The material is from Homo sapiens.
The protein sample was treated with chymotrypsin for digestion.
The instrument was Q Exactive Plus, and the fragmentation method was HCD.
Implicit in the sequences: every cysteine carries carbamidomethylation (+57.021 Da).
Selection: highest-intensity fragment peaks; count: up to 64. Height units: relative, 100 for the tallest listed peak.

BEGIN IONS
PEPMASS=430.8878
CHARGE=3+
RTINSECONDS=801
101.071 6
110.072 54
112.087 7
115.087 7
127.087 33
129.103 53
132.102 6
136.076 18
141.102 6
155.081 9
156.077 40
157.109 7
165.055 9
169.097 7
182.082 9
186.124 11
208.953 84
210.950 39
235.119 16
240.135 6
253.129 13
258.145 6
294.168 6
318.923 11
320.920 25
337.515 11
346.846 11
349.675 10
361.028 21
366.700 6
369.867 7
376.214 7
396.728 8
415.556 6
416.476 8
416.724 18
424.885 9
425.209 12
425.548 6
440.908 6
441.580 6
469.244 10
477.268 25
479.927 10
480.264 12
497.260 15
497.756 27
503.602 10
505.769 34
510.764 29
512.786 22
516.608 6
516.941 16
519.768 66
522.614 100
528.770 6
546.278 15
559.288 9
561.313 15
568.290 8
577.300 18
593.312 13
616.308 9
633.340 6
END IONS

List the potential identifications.
RHIADRMGTPH, probability 0.99

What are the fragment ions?
110.072: immonium H
112.087: immonium R-NH3
156.077: y1+
235.119: y2-H2O+
253.129: y2+
294.168: b2+
349.675: y6++
366.700: b6-NH3++
424.885: precursor-H2O+++
425.209: precursor-NH3+++
469.244: b8++
510.764: b9-H2O++
519.768: b9++
559.288: b10-H2O++
568.290: b10++
593.312: b5+

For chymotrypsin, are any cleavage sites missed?
There are none.

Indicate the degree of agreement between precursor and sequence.
Theoretical m/z = 430.8877, thus error = +0.3 ppm.